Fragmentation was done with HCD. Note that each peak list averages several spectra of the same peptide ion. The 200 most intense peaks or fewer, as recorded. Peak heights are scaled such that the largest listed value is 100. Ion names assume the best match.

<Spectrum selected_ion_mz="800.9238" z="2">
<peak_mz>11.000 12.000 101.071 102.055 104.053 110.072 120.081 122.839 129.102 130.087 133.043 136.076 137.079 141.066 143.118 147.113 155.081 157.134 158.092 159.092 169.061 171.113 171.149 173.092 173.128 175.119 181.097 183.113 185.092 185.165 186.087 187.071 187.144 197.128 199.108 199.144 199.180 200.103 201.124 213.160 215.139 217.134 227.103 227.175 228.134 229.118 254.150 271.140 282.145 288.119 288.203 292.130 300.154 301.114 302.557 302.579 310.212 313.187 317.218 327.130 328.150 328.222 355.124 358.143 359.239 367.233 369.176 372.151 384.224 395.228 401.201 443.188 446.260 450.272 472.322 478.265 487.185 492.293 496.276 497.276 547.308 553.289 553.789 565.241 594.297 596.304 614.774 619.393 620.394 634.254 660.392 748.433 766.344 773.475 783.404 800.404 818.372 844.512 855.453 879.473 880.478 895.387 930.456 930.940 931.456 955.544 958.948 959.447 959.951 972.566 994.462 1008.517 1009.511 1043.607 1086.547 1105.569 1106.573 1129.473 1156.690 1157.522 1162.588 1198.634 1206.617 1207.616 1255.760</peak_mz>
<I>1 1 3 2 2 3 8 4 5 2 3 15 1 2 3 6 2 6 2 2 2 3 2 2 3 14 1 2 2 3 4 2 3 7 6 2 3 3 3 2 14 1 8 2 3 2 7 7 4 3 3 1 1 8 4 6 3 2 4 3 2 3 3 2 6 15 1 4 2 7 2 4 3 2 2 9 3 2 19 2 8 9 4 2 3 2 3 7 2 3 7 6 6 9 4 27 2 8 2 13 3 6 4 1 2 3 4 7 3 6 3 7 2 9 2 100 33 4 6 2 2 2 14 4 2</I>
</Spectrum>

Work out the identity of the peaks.
175.12 [y(1) +R] | 288.20 [y(2) +I] | 359.24 [y(3) +A] | 472.32 [y(4) +I] | 619.39 [y(5) +F] | 748.43 [y(6) +E] | 879.47 [y(7) +M] | 1008.52 [y(8) +E] | 1105.57 [y(9) +P] | 553.29 [y(9)++] | 1206.62 [y(10) +T] | 169.06 [b(2) +Q[Gln->pyro-Glu]G] | 282.15 [b(3) +I] | 395.23 [b(4) +I] | 496.28 [b(5) +T] | 158.09 [y(1)-NH3] | 478.27 [b(5)-H2O] | 141.07 [a(2)] | 254.15 [a(3)] | 367.23 [a(4)] | 143.12 [internal GI-CO] | 171.11 [internal GI] | 181.10 [internal TP-H2O] | 187.14 [internal IT-CO] | 197.13 [internal IT-H2O] | 199.11 [internal TP] | 199.18 [internal II-CO] | 215.14 [internal IT] | 227.10 [internal PE] | 227.18 [internal II] | 310.21 [internal IIT-H2O] | 328.15 [internal TPE] | 328.22 [internal IIT] | 358.14 [internal PEM] | 487.19 [internal PEME] | 634.25 [internal PEMEF] | 102.06 [Imm-E] | 104.05 [Imm-M] | 120.08 [Imm-F] | 497.28 [b(5) isotope] | 553.79 [y(9)++ isotope] | 620.39 [y(5) isotope] | 880.48 [y(7) isotope] | 1009.51 [y(8) isotope] | 1106.57 [y(9) isotope] | 1207.62 [y(10) isotope]

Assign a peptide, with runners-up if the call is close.
Q[Gln->pyro-Glu]GIITPEMEFIAIR, 0.99